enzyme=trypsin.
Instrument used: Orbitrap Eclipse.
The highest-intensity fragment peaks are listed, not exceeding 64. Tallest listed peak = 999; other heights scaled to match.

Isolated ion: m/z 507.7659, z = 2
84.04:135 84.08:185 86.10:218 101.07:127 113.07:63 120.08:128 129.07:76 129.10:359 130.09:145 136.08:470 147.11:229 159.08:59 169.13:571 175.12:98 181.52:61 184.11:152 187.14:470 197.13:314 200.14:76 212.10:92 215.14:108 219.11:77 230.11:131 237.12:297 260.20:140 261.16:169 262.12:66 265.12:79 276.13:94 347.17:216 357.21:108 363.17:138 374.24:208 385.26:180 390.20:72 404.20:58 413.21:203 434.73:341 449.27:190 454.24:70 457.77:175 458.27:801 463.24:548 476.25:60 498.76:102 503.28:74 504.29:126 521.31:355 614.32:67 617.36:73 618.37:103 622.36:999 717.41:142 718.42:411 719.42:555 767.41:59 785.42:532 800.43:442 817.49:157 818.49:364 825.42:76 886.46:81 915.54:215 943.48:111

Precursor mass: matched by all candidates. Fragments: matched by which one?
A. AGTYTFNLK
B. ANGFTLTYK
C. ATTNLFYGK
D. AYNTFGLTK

Answer: A

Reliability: 99%
What each peak is: 84.08 imm K-NH3, 86.10 imm L/I, 101.07 a2, 120.08 imm F, 129.07 b2, 129.10 y1-H2O, 130.09 y1-NH3, 136.08 imm Y, 147.11 y1, 159.08 int. GT, 212.10 b3-H2O, 230.11 b3, 237.12 int. TY-CO, 260.20 y2, 261.16 y4^2, 262.12 int. FN, 265.12 int. TY, 357.21 y3-NH3, 363.17 int. TFN, 374.24 y3, 434.73 y7-H2O^2, 463.24 y8-H2O^2, 476.25 int. TFNL, 498.76 precursor-H2O^2, 504.29 y4-NH3, 521.31 y4, 622.36 y5, 767.41 y6-H2O, 785.42 y6, 886.46 y7, 943.48 y8